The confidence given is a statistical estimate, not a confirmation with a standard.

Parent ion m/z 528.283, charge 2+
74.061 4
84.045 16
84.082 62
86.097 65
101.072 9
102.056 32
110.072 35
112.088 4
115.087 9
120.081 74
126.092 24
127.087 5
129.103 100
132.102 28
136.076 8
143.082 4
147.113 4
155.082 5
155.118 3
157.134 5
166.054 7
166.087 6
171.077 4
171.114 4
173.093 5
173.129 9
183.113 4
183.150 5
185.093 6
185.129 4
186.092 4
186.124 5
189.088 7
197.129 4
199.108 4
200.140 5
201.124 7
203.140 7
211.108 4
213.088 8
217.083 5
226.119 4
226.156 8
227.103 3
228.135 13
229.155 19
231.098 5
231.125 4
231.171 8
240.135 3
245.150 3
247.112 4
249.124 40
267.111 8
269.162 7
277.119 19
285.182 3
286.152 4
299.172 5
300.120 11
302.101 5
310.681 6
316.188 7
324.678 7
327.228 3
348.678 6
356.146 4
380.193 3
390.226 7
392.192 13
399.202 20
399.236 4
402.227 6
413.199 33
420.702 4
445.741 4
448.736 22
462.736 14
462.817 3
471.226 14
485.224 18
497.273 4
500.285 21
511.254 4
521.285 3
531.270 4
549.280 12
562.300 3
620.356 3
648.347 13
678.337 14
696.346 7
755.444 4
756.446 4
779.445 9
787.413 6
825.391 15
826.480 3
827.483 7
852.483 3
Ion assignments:
immonium E-H2O 84.045
immonium K-NH3 84.082
immonium L/I 86.097
immonium E 102.056
immonium H 110.072
immonium F 120.081
y1 132.102
y2 231.171
y4-H2O^2 240.135
a2 249.124
b2 277.119
b6^2 348.678
y7^2 390.226
b7^2 413.199
y8-H2O^2 445.741
b8^2 462.736
y4 497.273
b6-H2O 678.337
b6 696.346
y7 779.445
b7 825.391
Top candidate: FEGPKHEVL
P(correct): 95%
Modified residues: none
Chemical formula: C49H74N12O14
Calculated monoisotopic mass: 1054.5447 Da
Bonds covered: 5 of 8
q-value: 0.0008
Organism: Homo sapiens
Stretches of unproven order: F1-E2, G3-K5

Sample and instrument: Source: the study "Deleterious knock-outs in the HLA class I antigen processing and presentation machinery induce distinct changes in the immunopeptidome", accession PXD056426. The sample derives from Homo sapiens. Recorded for this sample: strain: HAP1; material: cultured cells; extract: HLA class I immunopeptides (W6/32 immunoprecipitation). No protease step here; the peptides were measured undigested. Acquired on Q Exactive HF with HCD.